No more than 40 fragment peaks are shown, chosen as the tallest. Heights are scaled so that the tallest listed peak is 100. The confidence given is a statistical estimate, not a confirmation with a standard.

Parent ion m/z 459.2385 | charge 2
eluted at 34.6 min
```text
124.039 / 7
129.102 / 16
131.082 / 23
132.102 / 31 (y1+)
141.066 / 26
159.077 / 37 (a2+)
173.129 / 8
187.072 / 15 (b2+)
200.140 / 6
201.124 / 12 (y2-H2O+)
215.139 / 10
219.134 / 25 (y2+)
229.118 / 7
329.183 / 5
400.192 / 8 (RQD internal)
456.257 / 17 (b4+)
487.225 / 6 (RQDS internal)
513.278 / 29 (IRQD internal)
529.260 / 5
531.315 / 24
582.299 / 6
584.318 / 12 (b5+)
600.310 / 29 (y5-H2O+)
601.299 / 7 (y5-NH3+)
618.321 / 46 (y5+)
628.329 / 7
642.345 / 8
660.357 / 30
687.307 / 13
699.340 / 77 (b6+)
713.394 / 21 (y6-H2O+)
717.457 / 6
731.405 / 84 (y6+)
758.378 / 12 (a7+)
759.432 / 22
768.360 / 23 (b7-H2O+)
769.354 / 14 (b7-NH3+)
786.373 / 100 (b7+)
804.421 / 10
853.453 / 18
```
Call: GEIRQDSL
Est. probability: 99%
Modified residues: none
Mass error: +1.1 ppm
Matched intensity: 70%
Backbone bonds with an ion: 6 of 7
From protein: Protein LRATD1 (LRATD1, Q96KN4)
Position in protein: 159-166

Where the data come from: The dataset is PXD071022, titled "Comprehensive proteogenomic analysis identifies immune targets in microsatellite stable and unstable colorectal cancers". The sample originates from Homo sapiens. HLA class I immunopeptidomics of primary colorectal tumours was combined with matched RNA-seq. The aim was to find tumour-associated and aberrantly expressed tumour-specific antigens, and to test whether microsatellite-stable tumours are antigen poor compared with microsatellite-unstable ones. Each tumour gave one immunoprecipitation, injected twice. No protease was added before measurement. Recorded on Orbitrap Ascend.